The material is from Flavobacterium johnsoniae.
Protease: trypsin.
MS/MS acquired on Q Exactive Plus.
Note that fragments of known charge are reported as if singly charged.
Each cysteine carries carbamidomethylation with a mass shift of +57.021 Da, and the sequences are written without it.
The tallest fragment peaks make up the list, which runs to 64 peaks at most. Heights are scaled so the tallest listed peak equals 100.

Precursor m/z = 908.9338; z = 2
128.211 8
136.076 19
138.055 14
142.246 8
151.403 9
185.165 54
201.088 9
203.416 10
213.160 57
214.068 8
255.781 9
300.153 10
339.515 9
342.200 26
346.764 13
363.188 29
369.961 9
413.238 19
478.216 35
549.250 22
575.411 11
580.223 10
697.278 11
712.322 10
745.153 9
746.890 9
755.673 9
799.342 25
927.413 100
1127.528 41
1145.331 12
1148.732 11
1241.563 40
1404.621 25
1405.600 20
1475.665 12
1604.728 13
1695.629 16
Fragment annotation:
m/z 363.188: y3
m/z 478.216: y4
m/z 549.250: y5
m/z 712.322: y6
m/z 799.342: y7
m/z 927.413: y9
m/z 1127.528: y11
m/z 1241.563: y12
m/z 1404.621: y13
m/z 1475.665: y14
m/z 1604.728: y15
m/z 213.160: b2
m/z 342.200: b3
m/z 413.238: b4
m/z 185.165: a2
m/z 201.088: int(EA)
m/z 300.153: int(VEA)
m/z 136.076: imm(Y)
Hits:
1. IVEAYNSIGASYAN(+0.98)TDK	0.99
Elemental formula: C79H121N19O30 | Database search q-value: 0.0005 | Species: Flavobacterium johnsoniae | Neutral mass: 1815.853 Da